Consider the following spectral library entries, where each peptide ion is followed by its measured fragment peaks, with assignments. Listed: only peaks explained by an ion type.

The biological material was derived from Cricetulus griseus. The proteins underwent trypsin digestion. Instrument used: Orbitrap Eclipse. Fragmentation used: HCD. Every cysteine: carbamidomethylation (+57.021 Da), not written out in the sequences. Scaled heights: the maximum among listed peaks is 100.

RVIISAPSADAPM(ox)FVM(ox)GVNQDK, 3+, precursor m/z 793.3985
245.094 27 int(PM(ox))
262.141 8 y2
371.154 33 int(PSAD)
392.162 8 int(PM(ox)F)
442.193 8 int(PSADA)
482.344 13 b4
504.237 26 y4
569.379 8 b5
612.417 8 a6
617.299 33 y11-CH4SO++
640.411 67 b6
640.787 9 y11-NH3++
649.297 100 y11++
660.333 25 y6
684.814 8 y12++
743.365 11 y7-CH4SO
807.359 23 y7
824.488 9 b8
906.436 16 y8
989.504 11 y9-CH4SO
1010.559 84 b10
1053.493 28 y9
1081.596 96 b11
1200.532 8 y10
1233.592 18 y11-CH4SO
1297.578 29 y11
Certainty: 99%